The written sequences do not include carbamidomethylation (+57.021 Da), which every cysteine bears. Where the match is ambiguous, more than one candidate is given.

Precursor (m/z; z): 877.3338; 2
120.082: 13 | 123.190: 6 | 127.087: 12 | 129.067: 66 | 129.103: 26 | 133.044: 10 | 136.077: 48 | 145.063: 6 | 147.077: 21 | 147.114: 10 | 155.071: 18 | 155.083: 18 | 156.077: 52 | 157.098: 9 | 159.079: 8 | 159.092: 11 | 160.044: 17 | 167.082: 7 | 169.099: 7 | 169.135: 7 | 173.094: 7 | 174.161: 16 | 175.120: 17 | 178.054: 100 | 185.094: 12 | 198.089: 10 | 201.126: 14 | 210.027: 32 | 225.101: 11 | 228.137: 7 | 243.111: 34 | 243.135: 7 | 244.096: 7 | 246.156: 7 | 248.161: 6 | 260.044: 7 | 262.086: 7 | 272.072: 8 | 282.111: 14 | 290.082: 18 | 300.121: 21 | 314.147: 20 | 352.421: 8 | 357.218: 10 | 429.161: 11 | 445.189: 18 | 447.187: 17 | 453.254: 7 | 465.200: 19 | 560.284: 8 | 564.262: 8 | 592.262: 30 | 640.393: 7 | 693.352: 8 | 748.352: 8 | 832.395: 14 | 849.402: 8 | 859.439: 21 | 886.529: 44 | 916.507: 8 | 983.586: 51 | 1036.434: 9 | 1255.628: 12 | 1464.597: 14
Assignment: ECPSDECGAGVFMASH
Match probability: 99%
Could also be: none close
Bond coverage: 8 of 15
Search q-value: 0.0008
Protein's organism: Homo sapiens
Observed mass: 1752.653 Da
Peptide ends: one end was not made by the enzyme
Fragment ions: immonium F = 120.08 | immonium C(cam) = 133.04 | y1 = 156.08 | y2-18 = 225.10 | internal-AGV = 228.14 | y2 = 243.11 | a2 = 262.09 | b2-18 = 272.07 | internal-PSD-18 = 282.11 | b2 = 290.08 | internal-PSD = 300.12 | y3 = 314.15 | internal-PSDE = 429.16 | y4 = 445.19 | y5 = 592.26 | y7 = 748.35 | y10 = 1036.43 | y14 = 1464.60

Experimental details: Organism(s): Homo sapiens. The sample: strain: Jurkat clone E6-1; material: cells; medium: RPMI-1640 with 10% FBS. Peptides were generated by digestion with trypsin. The peptides were measured on Q Exactive. Charge deconvolution was applied to those fragments whose charge was readable.